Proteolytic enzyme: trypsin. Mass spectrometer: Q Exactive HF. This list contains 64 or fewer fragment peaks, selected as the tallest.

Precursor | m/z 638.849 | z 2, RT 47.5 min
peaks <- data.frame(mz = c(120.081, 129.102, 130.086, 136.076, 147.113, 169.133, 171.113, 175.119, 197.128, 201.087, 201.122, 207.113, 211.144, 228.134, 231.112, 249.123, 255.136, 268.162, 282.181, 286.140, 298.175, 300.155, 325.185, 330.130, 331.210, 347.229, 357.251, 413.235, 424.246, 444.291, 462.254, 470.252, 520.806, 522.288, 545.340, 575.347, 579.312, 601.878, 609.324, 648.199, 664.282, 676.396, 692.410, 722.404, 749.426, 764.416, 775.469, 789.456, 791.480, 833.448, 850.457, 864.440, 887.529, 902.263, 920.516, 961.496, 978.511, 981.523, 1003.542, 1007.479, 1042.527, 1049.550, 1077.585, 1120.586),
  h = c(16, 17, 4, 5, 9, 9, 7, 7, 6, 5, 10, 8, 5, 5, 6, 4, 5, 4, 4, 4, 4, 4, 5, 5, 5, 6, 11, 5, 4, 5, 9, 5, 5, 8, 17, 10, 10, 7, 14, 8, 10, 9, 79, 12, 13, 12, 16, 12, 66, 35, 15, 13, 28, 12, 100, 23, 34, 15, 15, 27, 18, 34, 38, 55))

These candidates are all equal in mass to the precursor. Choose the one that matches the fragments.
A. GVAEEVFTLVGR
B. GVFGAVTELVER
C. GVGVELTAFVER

The answer is A, GVAEEVFTLVGR. Ion types: b and y; matched: 10 for A, 2 for B and 2 for C.

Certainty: 99%
Fragment ions:
- 920.516: y8
- 692.410: y6
- 791.480: y7
- 1120.586: y10
- 1049.550: y9
- 545.340: y5
- 129.102: a2
- 120.081: imm(F)
- 171.113: int. VA
- 175.119: y1
- 231.112: int. FT-H2O
- 444.291: y4
- 201.087: int. AE
- 331.210: y3
- 330.130: int. AEE
- 228.134: b3
- 300.155: int. VAE
- 249.123: int. FT